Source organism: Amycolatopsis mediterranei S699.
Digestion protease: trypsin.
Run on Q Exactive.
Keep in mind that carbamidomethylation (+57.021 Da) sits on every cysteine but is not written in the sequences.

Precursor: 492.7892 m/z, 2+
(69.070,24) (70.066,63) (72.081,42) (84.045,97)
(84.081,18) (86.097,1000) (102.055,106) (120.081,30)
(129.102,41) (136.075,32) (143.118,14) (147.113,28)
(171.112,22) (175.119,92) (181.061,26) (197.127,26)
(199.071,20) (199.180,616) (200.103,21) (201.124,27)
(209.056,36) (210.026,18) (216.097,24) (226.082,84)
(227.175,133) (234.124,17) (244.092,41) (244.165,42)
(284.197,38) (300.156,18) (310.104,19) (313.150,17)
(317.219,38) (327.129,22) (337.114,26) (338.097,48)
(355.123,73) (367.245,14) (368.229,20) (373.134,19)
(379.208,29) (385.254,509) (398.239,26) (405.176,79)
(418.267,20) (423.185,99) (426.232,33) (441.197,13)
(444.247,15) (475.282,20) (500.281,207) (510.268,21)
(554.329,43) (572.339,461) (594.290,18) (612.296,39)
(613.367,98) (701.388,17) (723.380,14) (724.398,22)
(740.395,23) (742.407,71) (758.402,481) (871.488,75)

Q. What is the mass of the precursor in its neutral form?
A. The value is 983.564 Da, the product of (m/z − 1.00728) and 2.

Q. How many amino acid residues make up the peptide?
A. It has 10 residues.

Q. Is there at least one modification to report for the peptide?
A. No, there is none to report.

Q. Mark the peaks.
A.
147.113: y1
317.219: y3
418.267: y4
475.282: y5
572.339: y6
701.388: y7
758.402: y8
871.488: y9
227.175: b2
284.197: b3
129.102: y1-H2O
554.329: y6-H2O
740.395: y8-H2O
199.180: a2
143.118: internal-IG-CO
171.112: internal-IG
216.097: internal-GTG
300.156: internal-IGE
313.150: internal-PGTG
426.232: internal-PGTGL
70.066: immonium P
84.045: immonium E-H2O
84.081: immonium K-NH3
86.097: immonium L/I
102.055: immonium E

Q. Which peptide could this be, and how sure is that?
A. IIGEPGTGLK
Estimated probability: 99%
Looks chimeric with: ENEIDPLR/2 at m/z 493.25, with y1 175.119, b2 244.092, b3 373.134, y3 385.254, y4 500.281, y5 613.367, y6 742.407